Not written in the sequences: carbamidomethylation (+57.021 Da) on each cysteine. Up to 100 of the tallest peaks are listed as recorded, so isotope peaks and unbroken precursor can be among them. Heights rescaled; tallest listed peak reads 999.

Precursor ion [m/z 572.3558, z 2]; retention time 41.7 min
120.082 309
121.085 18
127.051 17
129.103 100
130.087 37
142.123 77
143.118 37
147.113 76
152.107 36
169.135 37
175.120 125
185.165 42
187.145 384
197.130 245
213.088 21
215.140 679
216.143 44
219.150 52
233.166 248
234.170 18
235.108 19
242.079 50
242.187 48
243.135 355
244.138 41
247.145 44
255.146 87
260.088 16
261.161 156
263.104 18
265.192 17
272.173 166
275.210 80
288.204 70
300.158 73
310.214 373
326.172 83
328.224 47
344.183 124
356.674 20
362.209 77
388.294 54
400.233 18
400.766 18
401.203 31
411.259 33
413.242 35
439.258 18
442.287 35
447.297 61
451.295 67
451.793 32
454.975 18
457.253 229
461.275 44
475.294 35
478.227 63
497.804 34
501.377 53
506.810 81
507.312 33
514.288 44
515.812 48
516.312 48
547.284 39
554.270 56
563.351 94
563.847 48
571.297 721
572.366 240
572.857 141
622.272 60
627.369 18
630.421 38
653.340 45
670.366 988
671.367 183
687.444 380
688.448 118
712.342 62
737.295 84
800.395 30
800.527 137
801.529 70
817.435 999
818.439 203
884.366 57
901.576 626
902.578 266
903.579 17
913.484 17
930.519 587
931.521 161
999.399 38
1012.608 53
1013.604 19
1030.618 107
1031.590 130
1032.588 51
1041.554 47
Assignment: IETIGEILKK
Conf.: secure, 99%
PTMs: none; Theoretical neutral mass: 1142.6911 Da; Matched intensity: 33%; From protein: Heterogeneous nuclear ribonucleoprotein K (HNRNPK, P61978); Position in protein: 94-103; Protein's organism: Homo sapiens
Explained peaks:
y1+ +K	147.11
y2+ +K	275.21
y3+ +L	388.29
y4+ +I	501.38
y5+ +E	630.42
y6+ +G	687.44
y7+ +I	800.53
y7++	400.77
y8+ +T	901.58
y8++	451.30
y9+ +E	1030.62
y9++	515.81
b2+ +IE	243.14
b3+ +T	344.18
b5+ +IG	514.29
y1-H2O+	129.10
y1-NH3+	130.09
y8-H2O++	442.29
y9-H2O+	1012.61
y9-H2O++	506.81
b3-H2O+	326.17
b4-H2O+	439.26
a2+	215.14
precursor-H2O++	563.35
internal-IGE	300.16
internal-ETIG	401.20
internal-IGEI	413.24
a2+ isotope	216.14
b2+ isotope	244.14
y8++ isotope	451.79
y9-H2O++ isotope	507.31
y9++ isotope	516.31
y6+ isotope	688.45
y7+ isotope	801.53
y8+ isotope	902.58
y8+ 2nd isotope	903.58
y9-H2O+ isotope	1013.60

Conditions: Species of origin: Homo sapiens. For these spectra the fragmentation method was HCD.